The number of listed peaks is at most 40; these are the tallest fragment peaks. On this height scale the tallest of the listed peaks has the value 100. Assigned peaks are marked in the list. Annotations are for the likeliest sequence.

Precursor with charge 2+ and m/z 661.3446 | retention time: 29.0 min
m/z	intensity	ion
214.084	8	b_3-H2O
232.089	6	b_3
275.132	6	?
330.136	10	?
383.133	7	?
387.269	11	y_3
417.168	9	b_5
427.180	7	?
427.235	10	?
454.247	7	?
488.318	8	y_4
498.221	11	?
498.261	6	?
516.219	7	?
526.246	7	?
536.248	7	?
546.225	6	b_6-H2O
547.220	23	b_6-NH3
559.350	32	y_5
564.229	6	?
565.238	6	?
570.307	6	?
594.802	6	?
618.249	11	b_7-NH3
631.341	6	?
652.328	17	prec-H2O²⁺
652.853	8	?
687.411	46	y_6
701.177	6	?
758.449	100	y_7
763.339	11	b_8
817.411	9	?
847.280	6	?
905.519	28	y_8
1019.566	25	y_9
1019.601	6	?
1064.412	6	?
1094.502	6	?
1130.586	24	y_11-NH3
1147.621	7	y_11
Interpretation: SSGANFAQATLVR
Reliability: 99%
Modifications: none | Bond coverage: 9 of 12 | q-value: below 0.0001 | Source protein: Pentapeptide repeats containing protein (CCNA_01968, A0A0H3CAS8) | Position in protein: 116-128 | Organism: Caulobacter vibrioides | Cleavage: one end was not made by the enzyme | Order not fixed by the main ion series: L11-R13

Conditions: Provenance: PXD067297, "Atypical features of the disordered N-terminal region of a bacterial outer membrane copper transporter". Organism of origin: Caulobacter vibrioides NA1000. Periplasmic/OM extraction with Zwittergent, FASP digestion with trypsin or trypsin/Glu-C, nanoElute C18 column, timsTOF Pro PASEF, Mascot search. Conditions of this sample: strain: NA1000; medium: PYE. Proteins were digested with trypsin. Acquisition instrument: timsTOF Pro.